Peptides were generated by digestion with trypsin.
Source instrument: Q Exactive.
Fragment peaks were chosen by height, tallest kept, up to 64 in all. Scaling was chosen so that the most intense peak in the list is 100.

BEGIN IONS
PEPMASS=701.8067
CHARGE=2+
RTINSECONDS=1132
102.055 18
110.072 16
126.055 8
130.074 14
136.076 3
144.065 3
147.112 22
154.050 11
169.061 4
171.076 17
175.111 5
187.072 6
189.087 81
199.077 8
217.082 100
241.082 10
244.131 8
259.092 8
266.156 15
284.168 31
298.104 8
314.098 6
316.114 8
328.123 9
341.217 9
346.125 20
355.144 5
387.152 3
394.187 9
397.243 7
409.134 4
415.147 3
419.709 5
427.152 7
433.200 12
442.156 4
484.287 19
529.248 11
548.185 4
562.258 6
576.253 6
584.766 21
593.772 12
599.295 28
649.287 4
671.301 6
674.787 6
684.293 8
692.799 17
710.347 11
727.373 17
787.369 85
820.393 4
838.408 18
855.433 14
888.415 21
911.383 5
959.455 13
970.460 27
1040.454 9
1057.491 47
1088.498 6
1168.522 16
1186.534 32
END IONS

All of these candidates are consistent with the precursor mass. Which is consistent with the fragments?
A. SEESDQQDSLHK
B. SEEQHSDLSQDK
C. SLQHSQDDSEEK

Selected: A, SEESDQQDSLHK. Count of matched b and y ions: 13 for A, 7 for B and 2 for C.

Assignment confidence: 99%
What each peak is: 102.055: imm(E), 110.072: imm(H), 147.112: y1, 189.087: a2, 217.082: b2, 241.082: int EE-H2O, 259.092: int EE, 284.168: y2, 346.125: b3, 415.147: b4-H2O, 419.709: y7-NH3++, 484.287: y4, 529.248: y9++, 548.185: b5, 584.766: y10-H2O++, 593.772: y10++, 649.287: y11-H2O++, 692.799: parent-H2O++, 710.347: y6-NH3, 727.373: y6, 838.408: y7-NH3, 855.433: y7, 970.460: y8, 1057.491: y9, 1168.522: y10-H2O, 1186.534: y10
Probably co-isolated: EGEEATPQEGGGSR (2+), giving 187.072: b2, 316.114: b3, 562.258: y6, 787.369: y8, 888.415: y9, 959.455: y10, 1088.498: y11